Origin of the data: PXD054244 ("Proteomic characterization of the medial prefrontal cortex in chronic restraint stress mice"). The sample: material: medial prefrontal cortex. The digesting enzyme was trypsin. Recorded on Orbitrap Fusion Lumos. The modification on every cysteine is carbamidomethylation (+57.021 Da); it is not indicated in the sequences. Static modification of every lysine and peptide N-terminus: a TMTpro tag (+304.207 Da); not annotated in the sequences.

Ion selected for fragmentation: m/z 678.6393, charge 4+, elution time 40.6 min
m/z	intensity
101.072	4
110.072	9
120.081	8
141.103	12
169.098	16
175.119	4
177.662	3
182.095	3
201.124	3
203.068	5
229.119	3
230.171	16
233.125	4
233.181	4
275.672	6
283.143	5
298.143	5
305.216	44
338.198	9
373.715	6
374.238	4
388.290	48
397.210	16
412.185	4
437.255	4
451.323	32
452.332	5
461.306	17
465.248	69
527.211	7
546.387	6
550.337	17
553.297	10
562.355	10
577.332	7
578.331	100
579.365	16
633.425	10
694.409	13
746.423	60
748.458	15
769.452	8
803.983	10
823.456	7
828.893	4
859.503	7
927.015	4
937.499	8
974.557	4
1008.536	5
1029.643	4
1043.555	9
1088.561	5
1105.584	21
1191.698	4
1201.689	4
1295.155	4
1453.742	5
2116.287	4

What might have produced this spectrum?
CIPALDSLKPANEDQK
Confidence in the match: confident, 99%

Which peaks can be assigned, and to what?
451.323 [y1]; 694.409 [y3]; 823.456 [y4]; 937.499 [y5]; 1008.536 [y6]; 1105.584 [y7]; 553.297 [y7(2+)]; 769.452 [y8(2+)]; 927.015 [y11(2+)]; 465.248 [b1]; 578.331 [b2]; 746.423 [b4]; 859.503 [b5]; 803.983 [b9(2+)]; 562.355 [y2-17]; 1088.561 [y7-17]; 974.557 [y12-18(2+)]; 1043.555 [b7-18]; 437.255 [a1]; 550.337 [a2]; 141.103 [PA-28 internal]; 169.098 [PA internal]; 201.124 [SL internal]; 203.068 [DS internal]; 229.119 [LD internal]; 283.143 [PAN internal]; 397.210 [PALD internal]; 412.185 [PANE internal]; 527.211 [PANED internal]; 633.425 [SLK internal]; 748.458 [DSLK internal]; 101.072 [imm Q]; 305.216 [whole tag]

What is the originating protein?
60 kDa heat shock protein, mitochondrial (Hspd1, P63038), residues 447 to 462.

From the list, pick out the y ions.
y1, y3, y4, y5, y6, y7, y8 and y11.

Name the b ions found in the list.
b1, b2, b4, b5 and b9.